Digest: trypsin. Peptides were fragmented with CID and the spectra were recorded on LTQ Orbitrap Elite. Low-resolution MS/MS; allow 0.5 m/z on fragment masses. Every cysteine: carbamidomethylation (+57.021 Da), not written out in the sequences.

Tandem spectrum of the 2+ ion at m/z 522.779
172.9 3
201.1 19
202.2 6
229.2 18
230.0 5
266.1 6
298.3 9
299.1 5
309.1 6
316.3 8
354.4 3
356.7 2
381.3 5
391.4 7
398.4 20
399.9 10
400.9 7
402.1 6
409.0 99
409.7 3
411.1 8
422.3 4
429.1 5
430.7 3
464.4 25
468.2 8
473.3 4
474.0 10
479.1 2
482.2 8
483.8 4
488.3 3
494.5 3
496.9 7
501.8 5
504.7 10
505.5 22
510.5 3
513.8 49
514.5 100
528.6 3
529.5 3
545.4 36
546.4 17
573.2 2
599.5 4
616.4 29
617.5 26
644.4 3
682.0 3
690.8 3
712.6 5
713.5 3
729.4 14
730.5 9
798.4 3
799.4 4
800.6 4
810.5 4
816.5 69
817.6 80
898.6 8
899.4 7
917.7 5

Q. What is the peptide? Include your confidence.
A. VESLAFNHK
Reliability: confident

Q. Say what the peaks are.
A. y7 2+ at 409.0, y7 at 816.5, prec-H2O 2+ at 513.8, y4 at 545.4, y5 at 616.4, y8-H2O 2+ at 464.4, y3 at 398.4, a2 at 201.1, b2 at 229.2, y4 M+1 at 546.4, y6 at 729.4, y7-H2O 2+ at 399.9, b3-H2O at 298.3, b3 at 316.3, b8 at 898.6, y3-NH3 at 381.3, y8 2+ at 473.3, y5-NH3 at 599.5, y7-H2O at 798.4

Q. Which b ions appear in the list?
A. b2, b3 and b8.

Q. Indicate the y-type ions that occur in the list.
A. y3, y4, y5, y6, y7 and y8.

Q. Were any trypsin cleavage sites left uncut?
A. No.